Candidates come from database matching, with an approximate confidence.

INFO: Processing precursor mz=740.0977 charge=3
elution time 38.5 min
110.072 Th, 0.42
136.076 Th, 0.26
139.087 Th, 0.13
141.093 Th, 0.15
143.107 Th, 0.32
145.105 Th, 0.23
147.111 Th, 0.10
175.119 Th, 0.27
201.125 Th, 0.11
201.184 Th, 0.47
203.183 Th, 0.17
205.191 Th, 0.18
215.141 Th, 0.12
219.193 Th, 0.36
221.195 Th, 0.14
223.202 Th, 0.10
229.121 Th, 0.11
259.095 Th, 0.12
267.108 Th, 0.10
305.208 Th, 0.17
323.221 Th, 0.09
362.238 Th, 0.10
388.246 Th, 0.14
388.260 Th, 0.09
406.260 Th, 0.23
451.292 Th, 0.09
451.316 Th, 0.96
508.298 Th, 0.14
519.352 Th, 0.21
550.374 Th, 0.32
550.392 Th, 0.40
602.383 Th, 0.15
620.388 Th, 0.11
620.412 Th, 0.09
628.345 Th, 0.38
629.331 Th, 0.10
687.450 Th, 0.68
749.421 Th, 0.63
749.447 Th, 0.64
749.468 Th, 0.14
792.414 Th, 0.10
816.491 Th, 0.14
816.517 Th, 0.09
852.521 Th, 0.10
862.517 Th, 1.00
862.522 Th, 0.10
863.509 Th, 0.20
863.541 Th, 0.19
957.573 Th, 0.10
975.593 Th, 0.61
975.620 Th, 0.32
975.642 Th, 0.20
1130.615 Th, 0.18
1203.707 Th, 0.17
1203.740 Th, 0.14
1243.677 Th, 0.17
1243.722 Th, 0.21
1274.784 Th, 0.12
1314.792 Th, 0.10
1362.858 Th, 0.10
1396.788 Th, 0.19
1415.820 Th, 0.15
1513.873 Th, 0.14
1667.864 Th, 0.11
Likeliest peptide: [iTRAQ8plex]-TLTELILDAQEHVK[iTRAQ8plex]
Reliability: 99%
Molecular formula: C85[13C]14H168N24[15N]2O30
Calculated mass: 2217.2830 Da
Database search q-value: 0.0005
Organism: Felis catus
Peak identities:
m/z 110.07: Imm-H
m/z 215.14: int. LT
m/z 267.11: int. EH
m/z 406.26: b1+
m/z 451.32: y1+
m/z 508.30: y6++
m/z 519.35: b2+
m/z 550.39: y2+
m/z 602.38: b3-H2O+
m/z 620.39: b3+
m/z 687.45: y3+
m/z 749.45: b4+
m/z 816.49: y4+
m/z 862.52: b5+
m/z 957.57: b6-H2O+
m/z 975.59: b6+
m/z 1130.62: y7+
m/z 1203.71: b8+
m/z 1243.68: y8+

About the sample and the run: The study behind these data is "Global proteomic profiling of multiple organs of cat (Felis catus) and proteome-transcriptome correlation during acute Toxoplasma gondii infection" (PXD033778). Source organism: Felis catus. Recorded for this sample: time: 7 days post-infection. Protease for the digest: trypsin. Instrument used: TripleTOF 5600.